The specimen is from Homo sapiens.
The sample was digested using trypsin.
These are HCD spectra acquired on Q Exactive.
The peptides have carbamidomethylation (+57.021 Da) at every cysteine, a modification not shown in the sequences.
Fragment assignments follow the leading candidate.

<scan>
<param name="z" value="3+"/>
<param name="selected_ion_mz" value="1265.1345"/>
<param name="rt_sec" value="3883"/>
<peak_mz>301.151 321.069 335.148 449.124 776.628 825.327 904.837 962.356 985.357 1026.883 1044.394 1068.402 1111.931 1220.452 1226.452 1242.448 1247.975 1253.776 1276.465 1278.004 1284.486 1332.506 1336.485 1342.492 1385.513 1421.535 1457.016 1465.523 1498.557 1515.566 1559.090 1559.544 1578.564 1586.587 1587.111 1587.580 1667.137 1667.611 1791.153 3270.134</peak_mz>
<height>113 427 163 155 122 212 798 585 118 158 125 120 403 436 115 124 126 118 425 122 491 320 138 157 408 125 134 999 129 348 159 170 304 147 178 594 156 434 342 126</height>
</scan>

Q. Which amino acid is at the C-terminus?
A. It is arginine (R).

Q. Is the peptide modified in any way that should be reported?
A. Yes, the peptide has deamidation on N18.

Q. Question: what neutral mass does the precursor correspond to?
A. 3792.382 Da, which is the difference m/z − 1.00728 multiplied by 3.

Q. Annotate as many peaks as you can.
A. 335.148: y2, 825.327: y6, 985.357: y7, 1332.506: y10, 904.837: y13^2+, 962.356: y14^2+, 1026.883: y15^2+, 1111.931: y17^2+, 1220.452: y19^2+, 1284.486: y20^2+, 1385.513: y22^2+, 1465.523: y23^2+, 1587.111: y26^2+, 1667.137: y27^2+, 301.151: b3, 1457.016: y23-17^2+, 1578.564: y26-17^2+, 1336.485: b12-18, 321.069: internal-CC

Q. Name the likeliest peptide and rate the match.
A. VNSCCGSVCSDQGCGLEN[+0.9840]CCRPSYCQTTCCR [99%]

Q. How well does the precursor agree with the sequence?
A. m/z (calc) = 1265.1306; error = +3.1 ppm.